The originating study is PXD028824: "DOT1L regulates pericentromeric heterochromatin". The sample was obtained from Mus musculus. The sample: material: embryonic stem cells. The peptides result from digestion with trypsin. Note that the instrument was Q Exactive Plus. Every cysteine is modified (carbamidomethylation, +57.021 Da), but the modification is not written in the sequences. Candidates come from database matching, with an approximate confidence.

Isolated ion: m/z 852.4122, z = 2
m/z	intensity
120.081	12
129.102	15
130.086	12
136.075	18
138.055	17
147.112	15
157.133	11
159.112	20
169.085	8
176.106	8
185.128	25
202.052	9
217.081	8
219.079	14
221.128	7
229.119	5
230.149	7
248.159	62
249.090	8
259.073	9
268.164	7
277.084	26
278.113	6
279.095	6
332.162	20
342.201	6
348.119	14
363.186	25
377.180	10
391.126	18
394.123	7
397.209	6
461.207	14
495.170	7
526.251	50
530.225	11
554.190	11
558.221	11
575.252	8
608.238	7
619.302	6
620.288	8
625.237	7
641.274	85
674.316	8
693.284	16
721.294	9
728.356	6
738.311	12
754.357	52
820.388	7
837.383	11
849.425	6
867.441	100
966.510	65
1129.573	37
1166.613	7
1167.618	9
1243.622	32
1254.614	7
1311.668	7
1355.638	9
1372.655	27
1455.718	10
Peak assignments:
m/z 147.112: y1 +K
m/z 248.159: y2 +T
m/z 363.186: y3 +D
m/z 526.251: y4 +Y
m/z 641.274: y5 +D
m/z 754.357: y6 +I
m/z 867.441: y7 +L
m/z 966.510: y8 +V
m/z 1129.573: y9 +Y
m/z 1243.622: y10 +N
m/z 1372.655: y11 +E
m/z 185.128: b2 +LA
m/z 332.162: b3 +M[Oxidation]
m/z 461.207: b4 +E
m/z 575.252: b5 +N
m/z 738.311: b6 +Y
m/z 837.383: b7 +V
m/z 129.102: y1-H2O
m/z 130.086: y1-NH3
m/z 230.149: y2-H2O
m/z 849.425: y7-H2O
m/z 1355.638: y11-NH3
m/z 268.164: b3-CH4SO
m/z 397.209: b4-CH4SO
m/z 558.221: b5-NH3
m/z 674.316: b6-CH4SO
m/z 157.133: a2
m/z 217.081: internal DT
m/z 219.079: internal AM[Oxidation]
m/z 229.119: internal ID
m/z 249.090: internal M[Oxidation]E-CO
m/z 259.073: internal M[Oxidation]E-H2O
m/z 277.084: internal M[Oxidation]E
m/z 278.113: internal NY
m/z 279.095: internal DY
m/z 342.201: internal LID
m/z 348.119: internal AM[Oxidation]E
m/z 377.180: internal NYV
m/z 391.126: internal M[Oxidation]EN
m/z 394.123: internal DYD
m/z 495.170: internal DYDT
m/z 554.190: internal M[Oxidation]ENY
m/z 136.075: Y immonium
First choice: LAM[Oxidation]ENYVLIDYDTK (prob. 99%)
Chemical formula: C76H118N16O26S
Calculated mass: 1702.8124 Da
Precursor error: -1.5 ppm
Share of listed intensity explained: 82%
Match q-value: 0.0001
Source protein: Histone-lysine N-methyltransferase, H3 lysine-79 specific (Dot1l, H9LAN6)
Species: Mus musculus
Observed mass: 1702.810 Da